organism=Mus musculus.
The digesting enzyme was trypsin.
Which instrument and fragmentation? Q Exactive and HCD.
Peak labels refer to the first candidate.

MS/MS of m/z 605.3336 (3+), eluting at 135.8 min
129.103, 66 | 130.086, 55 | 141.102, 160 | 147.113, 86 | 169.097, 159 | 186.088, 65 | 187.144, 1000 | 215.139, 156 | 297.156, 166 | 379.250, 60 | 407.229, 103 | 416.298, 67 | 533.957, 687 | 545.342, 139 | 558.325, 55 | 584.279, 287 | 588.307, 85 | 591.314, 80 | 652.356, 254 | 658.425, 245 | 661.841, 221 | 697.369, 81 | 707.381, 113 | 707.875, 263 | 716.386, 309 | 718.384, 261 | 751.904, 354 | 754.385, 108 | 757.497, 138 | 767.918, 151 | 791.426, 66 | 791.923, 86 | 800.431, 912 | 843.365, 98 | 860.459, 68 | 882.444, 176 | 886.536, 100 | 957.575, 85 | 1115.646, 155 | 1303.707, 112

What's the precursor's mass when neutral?
The m/z less the proton mass (1.00728), all multiplied by 3, is 1812.979 Da.

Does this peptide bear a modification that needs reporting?
No, none to report.

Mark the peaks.
| m/z | ion |
|---|---|
| 147.113 | y1 |
| 416.298 | y3 |
| 545.342 | y4 |
| 658.425 | y5 |
| 757.497 | y6 |
| 379.250 | y6++ |
| 886.536 | y7 |
| 957.575 | y8 |
| 1115.646 | y10 |
| 558.325 | y10++ |
| 1303.707 | y12 |
| 652.356 | y12++ |
| 716.386 | y13++ |
| 751.904 | y14++ |
| 800.431 | y15++ |
| 533.957 | y15+++ |
| 215.139 | b2 |
| 129.103 | y1-H2O |
| 130.086 | y1-NH3 |
| 707.381 | y13-H2O++ |
| 707.875 | y13-NH3++ |
| 791.426 | y15-H2O++ |
| 791.923 | y15-NH3++ |
| 187.144 | a2 |
| 141.102 | internal PA-CO |
| 169.097 | internal PA |
| 186.088 | internal QG |
| 297.156 | internal PAQ |

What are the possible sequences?
TLPAQGMGTAEVLERLK, probability 0.99